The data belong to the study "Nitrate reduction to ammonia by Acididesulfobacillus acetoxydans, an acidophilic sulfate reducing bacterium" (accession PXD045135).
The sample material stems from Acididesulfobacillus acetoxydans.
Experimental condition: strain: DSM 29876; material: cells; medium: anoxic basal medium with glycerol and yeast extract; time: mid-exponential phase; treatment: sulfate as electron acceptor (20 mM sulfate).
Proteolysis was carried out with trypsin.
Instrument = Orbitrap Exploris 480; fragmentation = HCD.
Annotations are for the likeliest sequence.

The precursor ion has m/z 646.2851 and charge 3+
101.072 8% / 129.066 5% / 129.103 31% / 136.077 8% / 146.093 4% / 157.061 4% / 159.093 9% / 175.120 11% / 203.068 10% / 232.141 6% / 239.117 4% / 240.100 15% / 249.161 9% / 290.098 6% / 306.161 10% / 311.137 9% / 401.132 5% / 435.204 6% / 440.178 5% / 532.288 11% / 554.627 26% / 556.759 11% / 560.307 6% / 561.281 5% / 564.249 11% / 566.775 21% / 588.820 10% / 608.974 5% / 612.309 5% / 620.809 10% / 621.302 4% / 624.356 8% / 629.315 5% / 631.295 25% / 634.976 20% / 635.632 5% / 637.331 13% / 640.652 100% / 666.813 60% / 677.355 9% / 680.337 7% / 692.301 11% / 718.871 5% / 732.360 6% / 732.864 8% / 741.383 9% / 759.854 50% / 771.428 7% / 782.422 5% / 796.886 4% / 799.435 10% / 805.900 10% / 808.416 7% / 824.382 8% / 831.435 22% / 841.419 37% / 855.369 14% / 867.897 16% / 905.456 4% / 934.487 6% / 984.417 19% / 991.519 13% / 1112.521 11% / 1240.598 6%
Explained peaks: immonium W (159.093), y1 (175.120), b2 (203.068), y2 (232.141), b3 (290.098), b4-18 (401.132), y11^2 (566.775), y12^2 (631.295), y13^2 (666.813), y14^2 (759.854), y15^2 (824.382), y16^2 (867.897)
ID: SDSEWAEGSEGGRVEEGR (high)
Mass error: +7.2 ppm
Source protein: glycerol-3-phosphate dehydrogenase (DEACI_1301, A0A8S0W2E3)
Position in protein: 315-332
Residues whose order the peaks leave open: S1-D2, G8-E16
Likely also present: QQAEQIKKEYQEEMR, charge 3, m/z 646.65; its peaks: y2 (306.161), y3 (435.204), y4 (564.249), y6 (855.369), y7 (984.417), y9 (1240.598)